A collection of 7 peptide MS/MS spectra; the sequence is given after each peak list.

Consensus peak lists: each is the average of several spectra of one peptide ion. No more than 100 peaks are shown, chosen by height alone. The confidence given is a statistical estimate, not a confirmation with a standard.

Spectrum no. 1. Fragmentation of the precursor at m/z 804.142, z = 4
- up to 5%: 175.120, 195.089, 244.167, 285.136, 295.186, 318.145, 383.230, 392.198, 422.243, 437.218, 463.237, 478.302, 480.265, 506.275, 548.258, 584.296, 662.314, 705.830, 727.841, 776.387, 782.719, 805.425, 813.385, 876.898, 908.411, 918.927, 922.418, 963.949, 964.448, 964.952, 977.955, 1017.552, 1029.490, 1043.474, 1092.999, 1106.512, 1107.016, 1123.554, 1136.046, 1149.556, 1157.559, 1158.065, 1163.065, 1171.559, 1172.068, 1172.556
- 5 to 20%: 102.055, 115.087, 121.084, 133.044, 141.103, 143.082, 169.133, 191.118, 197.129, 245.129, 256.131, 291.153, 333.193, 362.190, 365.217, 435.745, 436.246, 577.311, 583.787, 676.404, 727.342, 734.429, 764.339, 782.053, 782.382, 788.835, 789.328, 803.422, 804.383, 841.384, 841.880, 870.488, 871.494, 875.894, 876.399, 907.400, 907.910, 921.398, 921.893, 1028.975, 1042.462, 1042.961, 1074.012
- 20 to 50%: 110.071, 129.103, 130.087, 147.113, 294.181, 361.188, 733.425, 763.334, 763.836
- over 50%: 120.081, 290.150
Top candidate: AAFAFPAPVANVESDVGC[Carbamidomethyl]LELFHGPTLAFK plus a potassium ion in place of a proton (+37.956 Da), site not determined
Match confidence: firm, 99%
Next best: none found
Peaks accounted for: 147.113 -> y1 +K | 294.181 -> y2 +F | 365.217 -> y3 +A | 478.302 -> y4 +L | 676.404 -> y6 +PT | 733.425 -> y7 +G | 870.488 -> y8 +H | 435.745 -> y8²⁺ | 1017.552 -> y9 +F | 1171.559 -> y21²⁺ | 143.082 -> b2 +AA | 290.150 -> b3 +F | 361.188 -> b4 +A | 129.103 -> y1-H2O | 130.087 -> y1-NH3 | 115.087 -> a2 | 333.193 -> a4 | 169.133 -> int PV-CO | 195.089 -> int HG | 197.129 -> int PV | 245.129 -> int FP | 256.131 -> int GPT | 285.136 -> int FH | 383.230 -> int PTLA | 437.218 -> int AFAF | 463.237 -> int FAFP | 102.055 -> imm E | 110.071 -> imm H | 120.081 -> imm F | 133.044 -> imm C(cam) | 121.084 -> imm F iso1 | 291.153 -> b3 iso1 | 295.186 -> y2 iso1 | 362.190 -> b4 iso1 | 436.246 -> y8²⁺ iso1 | 734.429 -> y7 iso1 | 871.494 -> y8 iso1 | 1172.068 -> y21²⁺ iso1 | 1172.556 -> y21²⁺ iso2

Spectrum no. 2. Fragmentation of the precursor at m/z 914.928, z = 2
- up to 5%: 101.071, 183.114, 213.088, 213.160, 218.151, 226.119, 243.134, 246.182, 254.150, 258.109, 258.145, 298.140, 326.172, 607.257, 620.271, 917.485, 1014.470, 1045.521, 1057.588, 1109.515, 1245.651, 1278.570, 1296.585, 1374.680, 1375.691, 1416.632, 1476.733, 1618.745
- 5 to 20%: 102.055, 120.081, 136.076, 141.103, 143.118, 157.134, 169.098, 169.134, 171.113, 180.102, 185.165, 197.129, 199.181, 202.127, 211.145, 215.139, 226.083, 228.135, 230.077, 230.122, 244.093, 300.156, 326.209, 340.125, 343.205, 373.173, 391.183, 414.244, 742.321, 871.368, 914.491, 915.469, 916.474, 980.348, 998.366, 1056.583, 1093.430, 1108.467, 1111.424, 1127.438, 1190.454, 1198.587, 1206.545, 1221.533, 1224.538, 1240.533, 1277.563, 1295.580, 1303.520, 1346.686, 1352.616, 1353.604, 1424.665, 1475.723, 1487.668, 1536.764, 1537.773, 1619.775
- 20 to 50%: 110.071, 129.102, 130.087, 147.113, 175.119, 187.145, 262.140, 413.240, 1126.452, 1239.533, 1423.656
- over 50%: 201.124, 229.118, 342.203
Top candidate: DIIAILGM[Oxidation]DELSEEDK + a sodium ion in place of a proton (+21.982 Da) (site open)
Match confidence: firm, 99%
Next best: none found
Peaks accounted for: 147.113 -> y1 +K | 262.140 -> y2 +D | 391.183 -> y3 +E | 742.321 -> y6 +LSE[Cation:Na] | 871.368 -> y7 +E | 1190.454 -> y10 +GM[Oxidation]D | 1416.632 -> y12 +IL | 1487.668 -> y13 +A | 229.118 -> b2 +DI | 342.203 -> b3 +I | 413.240 -> b4 +A | 129.102 -> y1-H2O | 130.087 -> y1-NH3 | 373.173 -> y3-H2O | 1126.452 -> y10-CH4SO | 1239.533 -> y11-CH4SO | 1352.616 -> y12-CH4SO | 1423.656 -> y13-CH4SO | 1374.680 -> b13-CH4SO | 1618.745 -> b15-CH4SO | 201.124 -> a2 | 143.118 -> int LG-CO | 171.113 -> int LG | 215.139 -> int EL-CO | 243.134 -> int EL | 102.055 -> imm E | 202.127 -> a2 iso1 | 230.122 -> b2 iso1 | 343.205 -> b3 iso1 | 414.244 -> b4 iso1 | 1127.438 -> y10-CH4SO iso1 | 1240.533 -> y11-CH4SO iso1 | 1353.604 -> y12-CH4SO iso1 | 1375.691 -> b13-CH4SO iso1 | 1424.665 -> y13-CH4SO iso1 | 1619.775 -> b15-CH4SO iso1

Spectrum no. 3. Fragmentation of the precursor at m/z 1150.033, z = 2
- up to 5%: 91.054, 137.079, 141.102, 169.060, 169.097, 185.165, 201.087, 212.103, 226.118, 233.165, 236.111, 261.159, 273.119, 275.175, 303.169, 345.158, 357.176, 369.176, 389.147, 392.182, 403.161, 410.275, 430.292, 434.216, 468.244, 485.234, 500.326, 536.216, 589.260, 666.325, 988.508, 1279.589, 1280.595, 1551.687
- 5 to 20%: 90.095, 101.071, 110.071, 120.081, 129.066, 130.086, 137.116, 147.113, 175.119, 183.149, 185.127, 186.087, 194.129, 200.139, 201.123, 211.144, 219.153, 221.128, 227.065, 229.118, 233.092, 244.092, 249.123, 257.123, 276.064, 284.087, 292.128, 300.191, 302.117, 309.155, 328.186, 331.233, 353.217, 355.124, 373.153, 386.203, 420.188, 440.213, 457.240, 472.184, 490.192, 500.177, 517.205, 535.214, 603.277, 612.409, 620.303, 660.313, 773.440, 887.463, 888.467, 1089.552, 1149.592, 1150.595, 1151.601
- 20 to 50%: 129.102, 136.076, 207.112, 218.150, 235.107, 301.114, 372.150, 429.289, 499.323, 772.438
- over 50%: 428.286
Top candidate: YAGQDIVSN[Deamidated]ASCTTN[Deamidated]C[Carbamidomethyl]LAPLAK
Match confidence: firm, 99%
Next best: none found
Peaks accounted for: 147.113 -> y1 +K | 218.150 -> y2 +A | 331.233 -> y3 +L | 428.286 -> y4 +P | 499.323 -> y5 +A | 612.409 -> y6 +L | 772.438 -> y7 +C[Carbamidomethyl] | 887.463 -> y8 +N[Deamidated] | 988.508 -> y9 +T | 1089.552 -> y10 +T | 1279.589 -> y12 +SC | 235.107 -> b2 +YA | 292.128 -> b3 +G | 420.188 -> b4 +Q | 535.214 -> b5 +D | 129.102 -> y1-H2O | 130.086 -> y1-NH3 | 200.139 -> y2-H2O | 201.123 -> y2-NH3 | 410.275 -> y4-H2O | 403.161 -> b4-NH3 | 517.205 -> b5-H2O | 207.112 -> a2 | 257.123 -> int AGQ | 300.191 -> int IVS | 301.114 -> int GQD | 328.186 -> int DIV | 345.158 -> int C[Carbamidomethyl]LA | 353.217 -> int APLA | 357.176 -> int QDI | 372.150 -> int AGQD | 389.147 -> int N[Deamidated]C[Carbamidomethyl]L | 490.192 -> int TN[Deamidated]C[Carbamidomethyl]L | 101.071 -> imm Q | 136.076 -> imm Y | 137.079 -> imm Y iso1 | 219.153 -> y2 iso1 | 236.111 -> b2 iso1 | 302.117 -> int GQD iso1 | 373.153 -> int AGQD iso1 | 429.289 -> y4 iso1 | 430.292 -> y4 iso2 | 500.326 -> y5 iso1 | 536.216 -> b5 iso1 | 773.440 -> y7 iso1 | 888.467 -> y8 iso1 | 1280.595 -> y12 iso1

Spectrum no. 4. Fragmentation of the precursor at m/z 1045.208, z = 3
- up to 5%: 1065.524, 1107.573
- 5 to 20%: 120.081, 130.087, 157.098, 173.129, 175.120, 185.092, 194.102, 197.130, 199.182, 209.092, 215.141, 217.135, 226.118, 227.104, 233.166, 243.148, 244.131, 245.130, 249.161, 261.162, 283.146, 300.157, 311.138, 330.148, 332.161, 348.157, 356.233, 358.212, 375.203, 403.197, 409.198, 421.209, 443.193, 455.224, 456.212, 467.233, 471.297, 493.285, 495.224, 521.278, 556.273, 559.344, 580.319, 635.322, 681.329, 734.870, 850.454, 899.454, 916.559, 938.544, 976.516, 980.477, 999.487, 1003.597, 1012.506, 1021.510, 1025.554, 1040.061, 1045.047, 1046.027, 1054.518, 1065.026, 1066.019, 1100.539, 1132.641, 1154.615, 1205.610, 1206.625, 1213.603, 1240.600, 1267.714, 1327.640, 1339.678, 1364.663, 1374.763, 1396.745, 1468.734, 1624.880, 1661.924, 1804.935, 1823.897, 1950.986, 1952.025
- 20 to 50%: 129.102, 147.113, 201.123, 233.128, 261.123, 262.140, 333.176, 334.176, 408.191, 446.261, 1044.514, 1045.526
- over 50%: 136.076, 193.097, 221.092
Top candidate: GYLSPYFINKPETGAVELESPFILLADK + a sodium ion in place of a proton (+21.982 Da) (site open)
Match confidence: firm, 99%
Next best: none found
Peaks accounted for: 147.113 -> y1 +K | 262.140 -> y2 +D | 333.176 -> y3 +A | 446.261 -> y4 +L | 559.344 -> y5 +L | 916.559 -> y8 +PFI | 1003.597 -> y9 +S | 1132.641 -> y10 +E | 1396.745 -> y12 +E[Cation:Na]L | 1950.986 -> y18 | 1040.061 -> y19²⁺ +K | 221.092 -> b2 +GY | 334.176 -> b3 +L | 421.209 -> b4 +S | 681.329 -> b6 +PY | 129.102 -> y1-H2O | 130.087 -> y1-NH3 | 244.131 -> y2-H2O | 493.285 -> y9-H2O²⁺ | 403.197 -> b4-H2O | 1100.539 -> b20-H2O²⁺ | 193.097 -> a2 | 157.098 -> int SP-CO | 173.129 -> int LS-CO | 185.092 -> int SP | 201.123 -> int LS | 209.092 -> int PE-H2O | 217.135 -> int PF-CO | 227.104 -> int PE | 233.128 -> int PY-CO | 233.166 -> int FI-CO | 243.148 -> int NK | 245.130 -> int PF | 261.123 -> int PY | 261.162 -> int FI | 283.146 -> int YF-CO | 300.157 -> int LAD | 311.138 -> int YF | 330.148 -> int SPY-H2O | 332.161 -> int SPF | 348.157 -> int SPY | 356.233 -> int INK | 358.212 -> int PFI | 375.203 -> int FIN | 408.191 -> int PYF | 456.212 -> int PETGA | 471.297 -> int PFIL | 495.224 -> int SPYF | 521.278 -> int PYFI | 635.322 -> int PYFIN | 120.081 -> imm F | 136.076 -> imm Y | 194.102 -> a2 iso1 | 409.198 -> int PYF iso1

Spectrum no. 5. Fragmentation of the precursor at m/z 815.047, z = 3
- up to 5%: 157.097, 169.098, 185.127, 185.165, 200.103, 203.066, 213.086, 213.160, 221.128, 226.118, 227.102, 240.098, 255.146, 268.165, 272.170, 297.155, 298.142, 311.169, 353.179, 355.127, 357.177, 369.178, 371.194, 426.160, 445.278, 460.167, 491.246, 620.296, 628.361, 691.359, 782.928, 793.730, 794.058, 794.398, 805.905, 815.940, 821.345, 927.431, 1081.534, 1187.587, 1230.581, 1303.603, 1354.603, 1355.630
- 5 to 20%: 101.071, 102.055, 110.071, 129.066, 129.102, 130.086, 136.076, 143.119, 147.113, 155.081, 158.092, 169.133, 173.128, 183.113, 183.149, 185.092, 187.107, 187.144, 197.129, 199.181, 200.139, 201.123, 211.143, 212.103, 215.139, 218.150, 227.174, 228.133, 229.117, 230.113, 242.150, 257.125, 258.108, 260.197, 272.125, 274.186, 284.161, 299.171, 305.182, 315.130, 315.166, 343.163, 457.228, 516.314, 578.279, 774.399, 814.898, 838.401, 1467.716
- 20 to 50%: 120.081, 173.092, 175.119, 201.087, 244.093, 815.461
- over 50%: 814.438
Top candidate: AEAGDVANAILDGTDAVM[Oxidation]LSGESAK and a sodium ion in place of a proton (+21.982 Da), position not fixed by the fragments
Match confidence: good, 90%
Next best: none found
Peaks accounted for: 147.113 -> y1 +K | 218.150 -> y2 +A | 305.182 -> y3 +S | 491.246 -> y5 +GE | 578.279 -> y6 +S | 691.359 -> y7 +L | 838.401 -> y8 +M[Oxidation] | 201.087 -> b2 +AE | 272.125 -> b3 +A | 821.345 -> b9 | 129.102 -> y1-H2O | 130.086 -> y1-NH3 | 200.139 -> y2-H2O | 201.123 -> y2-NH3 | 774.399 -> y8-CH4SO | 173.092 -> a2 | 240.098 -> int EAG-H2O | 257.125 -> int ANA | 258.108 -> int EAG | 299.171 -> int NAI | 102.055 -> imm E

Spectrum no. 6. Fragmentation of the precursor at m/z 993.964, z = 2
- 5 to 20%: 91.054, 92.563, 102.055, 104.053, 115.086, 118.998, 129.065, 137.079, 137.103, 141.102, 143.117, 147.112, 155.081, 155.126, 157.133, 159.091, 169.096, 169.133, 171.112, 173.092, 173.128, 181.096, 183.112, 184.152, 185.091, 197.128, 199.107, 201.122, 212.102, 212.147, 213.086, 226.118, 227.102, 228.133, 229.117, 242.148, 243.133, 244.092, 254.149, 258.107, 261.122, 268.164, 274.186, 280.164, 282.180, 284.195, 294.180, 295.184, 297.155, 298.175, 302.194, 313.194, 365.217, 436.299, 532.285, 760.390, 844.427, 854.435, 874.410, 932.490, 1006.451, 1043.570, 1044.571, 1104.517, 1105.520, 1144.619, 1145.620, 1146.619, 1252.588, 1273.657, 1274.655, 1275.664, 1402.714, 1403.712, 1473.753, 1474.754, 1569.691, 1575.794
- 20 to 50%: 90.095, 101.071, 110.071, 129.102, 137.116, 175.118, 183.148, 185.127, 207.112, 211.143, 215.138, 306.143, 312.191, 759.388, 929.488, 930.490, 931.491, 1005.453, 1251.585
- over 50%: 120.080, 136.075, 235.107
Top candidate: YAALCDVFVMDAFGTAHR
Match confidence: good, 90%
Next best: none found
Peaks accounted for: 175.118 -> y1 +R | 759.388 -> y7 | 874.410 -> y8 +D | 1005.453 -> y9 +M | 1104.517 -> y10 +V | 1251.585 -> y11 +F | 235.107 -> b2 +YA | 306.143 -> b3 +A | 207.112 -> a2 | 104.053 -> imm M | 110.071 -> imm H | 120.080 -> imm F | 136.075 -> imm Y | 137.079 -> imm Y iso1 | 760.390 -> y7 iso1 | 1006.451 -> y9 iso1 | 1105.520 -> y10 iso1 | 1252.588 -> y11 iso1

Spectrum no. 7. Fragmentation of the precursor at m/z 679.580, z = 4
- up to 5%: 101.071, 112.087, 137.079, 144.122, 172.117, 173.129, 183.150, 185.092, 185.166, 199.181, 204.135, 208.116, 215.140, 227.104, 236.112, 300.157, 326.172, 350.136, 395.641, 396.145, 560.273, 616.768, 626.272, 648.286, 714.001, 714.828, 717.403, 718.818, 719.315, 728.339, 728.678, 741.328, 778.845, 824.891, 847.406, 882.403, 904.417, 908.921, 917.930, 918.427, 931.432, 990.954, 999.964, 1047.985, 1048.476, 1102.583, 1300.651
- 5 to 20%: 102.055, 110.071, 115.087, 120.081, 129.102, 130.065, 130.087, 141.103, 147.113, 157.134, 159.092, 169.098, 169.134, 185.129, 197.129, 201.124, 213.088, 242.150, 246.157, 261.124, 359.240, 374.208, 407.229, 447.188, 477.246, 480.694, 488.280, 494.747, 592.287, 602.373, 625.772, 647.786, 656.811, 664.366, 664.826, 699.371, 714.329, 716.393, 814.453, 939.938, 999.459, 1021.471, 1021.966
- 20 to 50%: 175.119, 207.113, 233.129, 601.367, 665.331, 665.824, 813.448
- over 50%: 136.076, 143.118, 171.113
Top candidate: GLAYAPYADLVW[Trp->Kynurenin]C[Carbamidomethyl]ETSTPDLELAR
Match confidence: good, 90%
Next best: none found
Peaks accounted for: 175.119 -> y1 +R | 246.157 -> y2 +A | 359.240 -> y3 +L | 488.280 -> y4 +E | 601.367 -> y5 +L | 716.393 -> y6 +D | 813.448 -> y7 +P | 407.229 -> y7²⁺ | 1102.583 -> y10 +TST | 665.331 -> y23⁴⁺ | 171.113 -> b2 +GL | 242.150 -> b3 +A | 699.371 -> y6-NH3 | 904.417 -> b9-H2O | 143.118 -> a2 | 141.103 -> int AP-CO | 157.134 -> int LA-CO | 169.098 -> int AP | 185.092 -> int PD-CO | 185.129 -> int LA | 213.088 -> int PD | 233.129 -> int PY-CO | 261.124 -> int PY | 300.157 -> int ADL | 326.172 -> int PDL | 350.136 -> int YAD | 447.188 -> int PYAD | 560.273 -> int PYADL | 102.055 -> imm E | 112.087 -> imm R-NH3 | 136.076 -> imm Y | 159.092 -> imm W | 137.079 -> imm Y iso1 | 144.122 -> a2 iso1 | 172.117 -> b2 iso1 | 602.373 -> y5 iso1 | 717.403 -> y6 iso1 | 814.453 -> y7 iso1

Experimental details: This one is from Escherichia coli. Fragmentation by HCD.